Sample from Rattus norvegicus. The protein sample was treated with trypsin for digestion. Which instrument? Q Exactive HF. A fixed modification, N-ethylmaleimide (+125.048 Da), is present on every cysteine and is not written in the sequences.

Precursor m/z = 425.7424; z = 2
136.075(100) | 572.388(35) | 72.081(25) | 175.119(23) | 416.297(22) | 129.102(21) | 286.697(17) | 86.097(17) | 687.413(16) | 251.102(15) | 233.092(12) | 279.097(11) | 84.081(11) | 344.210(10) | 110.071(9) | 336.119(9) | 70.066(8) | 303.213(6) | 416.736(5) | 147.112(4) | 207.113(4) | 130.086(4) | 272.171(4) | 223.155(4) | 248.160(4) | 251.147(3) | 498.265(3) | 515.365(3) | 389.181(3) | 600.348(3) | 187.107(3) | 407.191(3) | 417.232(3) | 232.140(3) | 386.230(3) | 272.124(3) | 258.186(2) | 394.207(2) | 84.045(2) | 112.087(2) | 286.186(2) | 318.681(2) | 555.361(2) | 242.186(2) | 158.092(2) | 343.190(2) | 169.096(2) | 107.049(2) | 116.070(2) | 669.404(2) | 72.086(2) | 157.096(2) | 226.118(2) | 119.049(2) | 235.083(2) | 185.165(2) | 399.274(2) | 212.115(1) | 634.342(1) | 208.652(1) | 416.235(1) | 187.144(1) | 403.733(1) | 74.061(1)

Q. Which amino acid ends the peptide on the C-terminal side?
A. It is arginine (R).

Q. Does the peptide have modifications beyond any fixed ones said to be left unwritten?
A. No, none to report.

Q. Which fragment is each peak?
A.
* 136.075 = Imm-Y
* 572.388 = y5
* 72.081 = Imm-V
* 175.119 = y1
* 416.297 = y3
* 129.102 = int. GV-CO
* 286.697 = y5^2
* 86.097 = Imm-L/I
* 687.413 = y6
* 251.102 = a2
* 279.097 = b2
* 84.081 = Imm-K-NH3
* 344.210 = y6^2
* 336.119 = b3
* 303.213 = y2
* 416.736 = prec-H2O^2
* 515.365 = y4
* 417.232 = prec-NH3^2
* 272.124 = int. DGV
* 258.186 = y4^2
* 112.087 = Imm-R-NH3
* 286.186 = y2-NH3
* 555.361 = y5-NH3
* 242.186 = int. IK
* 158.092 = y1-NH3
* 669.404 = y6-H2O
* 157.096 = int. GV
* 399.274 = y3-NH3

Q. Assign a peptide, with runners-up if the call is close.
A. YDGVIKR
ID confidence: 0.99

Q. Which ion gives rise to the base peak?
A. m/z 136.075 represents Imm-Y, namely the immonium ion of tyrosine.